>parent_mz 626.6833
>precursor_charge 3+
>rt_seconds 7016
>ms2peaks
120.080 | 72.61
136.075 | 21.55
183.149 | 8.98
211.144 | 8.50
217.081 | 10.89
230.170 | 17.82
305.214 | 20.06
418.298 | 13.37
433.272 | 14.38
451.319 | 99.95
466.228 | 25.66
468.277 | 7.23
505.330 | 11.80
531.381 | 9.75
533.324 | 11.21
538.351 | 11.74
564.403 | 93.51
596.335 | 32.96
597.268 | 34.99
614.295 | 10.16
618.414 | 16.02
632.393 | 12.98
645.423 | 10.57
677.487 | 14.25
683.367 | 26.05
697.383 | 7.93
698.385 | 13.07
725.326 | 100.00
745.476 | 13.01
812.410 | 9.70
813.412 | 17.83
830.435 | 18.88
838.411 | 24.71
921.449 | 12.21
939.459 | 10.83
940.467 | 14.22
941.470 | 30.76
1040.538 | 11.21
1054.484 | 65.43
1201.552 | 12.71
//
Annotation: 725.326 is b3, 451.319 is y1, 564.403 is y2, 120.080 is F immonium, 1054.484 is b6, 838.411 is b4, 305.214 is intact tag, 677.487 is y3, 1201.552 is b7, 921.449 is b5-H2O, 217.081 is int. TD, 939.459 is b5
What it could be:
1. (tmtpro)-C(cam)MQ(deam)LTDFILK(tmtpro) | weak, 55%
Measured neutral mass: 1877.028 Da

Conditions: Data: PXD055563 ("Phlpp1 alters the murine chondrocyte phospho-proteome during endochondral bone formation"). Derived from Mus musculus. The protein sample was treated with trypsin for digestion. Instrument: Orbitrap Fusion Lumos.